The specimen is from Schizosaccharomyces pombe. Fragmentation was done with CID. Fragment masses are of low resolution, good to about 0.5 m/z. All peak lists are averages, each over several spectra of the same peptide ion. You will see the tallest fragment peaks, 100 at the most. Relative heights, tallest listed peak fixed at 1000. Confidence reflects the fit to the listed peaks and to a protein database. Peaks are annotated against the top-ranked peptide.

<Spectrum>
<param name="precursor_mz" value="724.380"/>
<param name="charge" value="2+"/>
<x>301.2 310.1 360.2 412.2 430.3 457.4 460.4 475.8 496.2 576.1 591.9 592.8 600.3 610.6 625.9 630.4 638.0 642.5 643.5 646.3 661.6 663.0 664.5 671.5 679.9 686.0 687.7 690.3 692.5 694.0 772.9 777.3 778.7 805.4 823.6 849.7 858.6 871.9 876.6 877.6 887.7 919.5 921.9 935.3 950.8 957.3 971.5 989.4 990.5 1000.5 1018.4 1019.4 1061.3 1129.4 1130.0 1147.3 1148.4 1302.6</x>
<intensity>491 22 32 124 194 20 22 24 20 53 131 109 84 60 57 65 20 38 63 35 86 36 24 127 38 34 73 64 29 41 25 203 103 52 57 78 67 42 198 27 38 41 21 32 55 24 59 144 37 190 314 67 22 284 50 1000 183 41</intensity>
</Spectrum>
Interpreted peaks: y3+ +PGK 301.2; y4+ +E 430.3; y6+ +TV 630.4; y7+ +M(+15.99) 777.3; y8+ +V 876.6; y9+ +L 989.4; b3+ +LDM 360.2; b6+ +VLV 671.5; b8+ +M(+15.99)T 919.5; b9+ +V 1018.4; b10+ +E 1147.3; y4-H2O+ 412.2; y8-H2O+ 858.6; y9-H2O+ 971.5; b9-H2O+ 1000.5; b10-H2O+ 1129.4; y8+ M+1 877.6; b9+ M+1 1019.4; b10+ M+1 1148.4
Best hit: LDMVLVM(+15.99)TVEPGK - high, 99%
Chemical formula: C63H110N14O20S2
Matched intensity: 67%
Bond coverage: 8 of 12
Protein match: Ribulose-phosphate 3-epimerase (SPAC31G5.05c, O14105)
Residues: 135-147
Taxon: Schizosaccharomyces pombe
Order not fixed by the main ion series: L1-M3, P11-K13